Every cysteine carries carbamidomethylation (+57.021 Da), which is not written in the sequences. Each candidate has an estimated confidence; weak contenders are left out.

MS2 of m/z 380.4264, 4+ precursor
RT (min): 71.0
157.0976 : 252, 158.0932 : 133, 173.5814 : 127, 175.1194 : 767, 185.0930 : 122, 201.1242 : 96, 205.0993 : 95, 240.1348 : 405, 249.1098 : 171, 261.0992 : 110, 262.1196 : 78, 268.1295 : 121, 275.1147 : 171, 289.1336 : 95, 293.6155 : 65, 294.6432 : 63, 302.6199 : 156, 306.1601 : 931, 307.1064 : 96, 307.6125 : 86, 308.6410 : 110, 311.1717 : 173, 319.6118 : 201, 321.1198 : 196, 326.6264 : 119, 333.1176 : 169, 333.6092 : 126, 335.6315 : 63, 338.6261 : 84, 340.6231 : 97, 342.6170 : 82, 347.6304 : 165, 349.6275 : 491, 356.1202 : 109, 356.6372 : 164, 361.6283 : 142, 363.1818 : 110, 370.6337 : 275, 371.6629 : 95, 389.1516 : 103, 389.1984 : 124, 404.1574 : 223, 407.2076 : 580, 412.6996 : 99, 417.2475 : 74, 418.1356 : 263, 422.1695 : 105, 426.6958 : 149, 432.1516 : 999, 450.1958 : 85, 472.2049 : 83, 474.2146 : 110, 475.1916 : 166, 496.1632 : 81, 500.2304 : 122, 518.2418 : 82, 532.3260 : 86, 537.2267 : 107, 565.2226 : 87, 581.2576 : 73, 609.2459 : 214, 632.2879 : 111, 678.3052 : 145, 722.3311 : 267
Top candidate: SPTGEIIFGGETMR plus an aluminium ion in place of three protons (+23.958 Da), site not determined
Reliability: 90%
Other candidates: none in contention
Organism: Chlamydomonas reinhardtii
Annotation: 175.1194 = y1+; 306.1601 = y2+; 407.2076 = y3+; 185.0930 = b2+; 496.1632 = b5+; 609.2459 = b6+; 722.3311 = b7+; 158.0932 = y1-NH3+; 289.1336 = y2-NH3+; 389.1984 = y3-H2O+; 518.2418 = y4-H2O+; 632.2879 = y6-H2O+; 268.1295 = b3-H2O+; 157.0976 = a2+; 262.1196 = int. FGG

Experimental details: Sampled organism(s): Chlamydomonas reinhardtii. For digestion, trypsin was used. The instrument was Orbitrap Exploris 480.